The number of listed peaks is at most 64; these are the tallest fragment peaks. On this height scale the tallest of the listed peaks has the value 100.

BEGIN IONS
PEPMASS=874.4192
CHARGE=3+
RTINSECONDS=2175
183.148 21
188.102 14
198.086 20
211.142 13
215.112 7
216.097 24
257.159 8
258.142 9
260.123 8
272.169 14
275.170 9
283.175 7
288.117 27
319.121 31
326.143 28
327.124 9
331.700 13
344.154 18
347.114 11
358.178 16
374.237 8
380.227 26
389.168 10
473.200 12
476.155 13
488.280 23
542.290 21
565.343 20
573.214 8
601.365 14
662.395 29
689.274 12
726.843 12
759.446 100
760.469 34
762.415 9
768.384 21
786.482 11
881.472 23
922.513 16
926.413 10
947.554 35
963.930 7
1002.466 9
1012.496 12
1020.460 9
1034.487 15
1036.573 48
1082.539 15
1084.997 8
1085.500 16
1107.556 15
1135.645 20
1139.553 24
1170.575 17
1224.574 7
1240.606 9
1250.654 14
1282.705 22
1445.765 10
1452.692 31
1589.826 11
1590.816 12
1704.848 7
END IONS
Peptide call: NTQPIM[Oxidation]DTDGSYFVYSK[Carbamidomethyl]LNVQK
Assignment confidence: probable, 90%
Other contenders: none
Mods: oxidation on M6 and carbamidomethylation on K17
Elemental formula: C115H177N29O39S
Theoretical neutral mass: 2620.2479 Da
Bond coverage: 14 of 21
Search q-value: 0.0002
Measured neutral mass: 2620.236 Da
Fragment ions: {"y8+": 1036.573, "b3-H2O+": 326.143, "y19++": 1139.553, "b2+": 216.097, "y4+": 488.280, "y10+": 1282.705, "b2-H2O+": 198.086, "y9+": 1135.645, "b3+": 344.154, "int. PIM[Oxidation]": 358.178, "y17++": 1034.487, "y19-CH4SO++": 1107.556, "y5+": 601.365, "a2+": 188.102, "int. PIM[Oxidation]DTD": 689.274, "y13+ isotope": 1590.816, "int. PIM[Oxidation]D": 473.200, "y6+": 786.482, "y13+": 1589.826, "y11+": 1445.765, "y2+": 275.170, "b3-NH3+": 327.124, "y2-NH3+": 258.142, "y2-H2O+": 257.159, "y3+": 374.237, "y14+": 1704.848}

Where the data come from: Proteins were subjected to digestion with trypsin. Data were collected with HCD fragmentation on Q Exactive.